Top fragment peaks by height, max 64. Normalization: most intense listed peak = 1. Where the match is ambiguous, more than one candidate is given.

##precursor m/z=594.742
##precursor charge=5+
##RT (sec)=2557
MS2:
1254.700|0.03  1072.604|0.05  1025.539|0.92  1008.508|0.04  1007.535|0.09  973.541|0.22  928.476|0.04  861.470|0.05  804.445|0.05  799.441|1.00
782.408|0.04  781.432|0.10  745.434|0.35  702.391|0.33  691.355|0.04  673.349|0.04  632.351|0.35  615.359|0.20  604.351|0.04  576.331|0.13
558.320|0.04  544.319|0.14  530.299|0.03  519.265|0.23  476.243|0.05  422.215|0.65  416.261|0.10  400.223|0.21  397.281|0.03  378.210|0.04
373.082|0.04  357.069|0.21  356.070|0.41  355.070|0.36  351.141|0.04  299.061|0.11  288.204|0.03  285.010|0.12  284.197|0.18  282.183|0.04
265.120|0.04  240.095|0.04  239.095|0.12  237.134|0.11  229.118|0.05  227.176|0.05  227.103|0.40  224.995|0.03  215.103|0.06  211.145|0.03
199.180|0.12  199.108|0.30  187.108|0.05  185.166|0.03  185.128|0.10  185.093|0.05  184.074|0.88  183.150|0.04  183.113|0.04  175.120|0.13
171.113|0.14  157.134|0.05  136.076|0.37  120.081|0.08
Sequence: VHANPLLIDVVTYLVALIPEPSAQQLR (high, 99%)
Elemental formula: C137H225N35O38; Calculated monoisotopic mass: 2968.6750 Da; Bonds covered: 16 of 26; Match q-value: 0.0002; Protein: Apolipoprotein B-100 (APOB, P04114); Location: 401-427
Peaks accounted for: Y immonium (136.076), internal AL-CO (157.134), internal VA (171.113), y1 (175.120), internal PL-CO (183.150), internal PS (185.093), internal AL (185.128), internal DV-CO (187.108), internal PE-CO (199.108), internal LL-CO (199.180), internal PL (211.145), internal DV (215.103), internal PE (227.103), internal LL (227.176), internal ID (229.118), b2 (237.134), internal TY (265.120), internal LVA (284.197), y2 (288.204), internal LVAL (397.281), y7++ (400.223), y3 (416.261), b4 (422.215), b5 (519.265), y4 (544.319), a6 (604.351), y5 (615.359), b6 (632.351), y6 (702.391), b7 (745.434), y7-H2O (781.432), y7-NH3 (782.408), y7 (799.441), y8 (928.476), b9 (973.541), y9-H2O (1007.535), y9-NH3 (1008.508), y9 (1025.539), b10 (1072.604), b12-H2O (1254.700)

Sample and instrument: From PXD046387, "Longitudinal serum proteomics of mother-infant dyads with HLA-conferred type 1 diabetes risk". The sample was prepared from Homo sapiens. Conditions of this sample: material: serum; clinical group: HLA-conferred type 1 diabetes risk. Cleaved with trypsin. Instrument and fragmentation method: Q Exactive HF, HCD.